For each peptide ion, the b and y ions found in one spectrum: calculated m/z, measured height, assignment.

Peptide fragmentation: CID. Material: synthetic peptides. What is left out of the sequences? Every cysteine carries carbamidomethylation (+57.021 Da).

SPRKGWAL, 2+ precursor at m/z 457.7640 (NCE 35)
132.102 Th, 2 <y1>
185.092 Th, 2 <b2>
203.139 Th, 9 <y2>
341.193 Th, 6 <b3>
356.698 Th, 23 <b6(2+)>
365.722 Th, 6 <y6(2+)>
389.218 Th, 1 <y3>
392.217 Th, 100 <b7(2+)>
414.248 Th, 12 <y7(2+)>
469.288 Th, 8 <b4>
526.310 Th, 8 <b5>
574.335 Th, 7 <y5>
712.389 Th, 22 <b6>
730.436 Th, 3 <y6>
783.426 Th, 6 <b7>

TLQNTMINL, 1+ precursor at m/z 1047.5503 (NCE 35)
359.229 Th, 1 <y3>
457.241 Th, 7 <b4>
558.288 Th, 15 <b5>
591.317 Th, 5 <y5>
689.329 Th, 49 <b6>
705.360 Th, 11 <y6>
802.413 Th, 100 <b7>
833.419 Th, 24 <y7>
916.456 Th, 61 <b8>

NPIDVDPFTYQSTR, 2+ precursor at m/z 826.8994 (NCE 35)
325.187 Th, 11 <b3>
363.199 Th, 5 <y3>
440.214 Th, 18 <b4>
451.722 Th, 1 <y7(2+)>
491.257 Th, 6 <y4>
539.282 Th, 17 <b5>
607.296 Th, 1 <y10(2+)>
654.321 Th, 50 <y5>
721.352 Th, 10 <y12(2+)>
751.362 Th, 2 <b7>
755.368 Th, 8 <y6>
769.878 Th, 27 <y13(2+)>
898.430 Th, 3 <b8>
902.437 Th, 4 <y7>
999.478 Th, 100 <b9>
1114.516 Th, 66 <y9>
1162.542 Th, 4 <b10>
1213.585 Th, 22 <y10>
1290.600 Th, 4 <b11>
1328.612 Th, 43 <y11>
1441.696 Th, 6 <y12>
1478.680 Th, 2 <b13>

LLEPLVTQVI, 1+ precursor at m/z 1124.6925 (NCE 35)
453.271 Th, 2 <b4>
559.345 Th, 2 <y5>
566.355 Th, 4 <b5>
665.423 Th, 25 <b6>
766.471 Th, 10 <b7>
769.482 Th, 34 <y7>
894.529 Th, 32 <b8>
898.524 Th, 8 <y8>
993.598 Th, 100 <b9>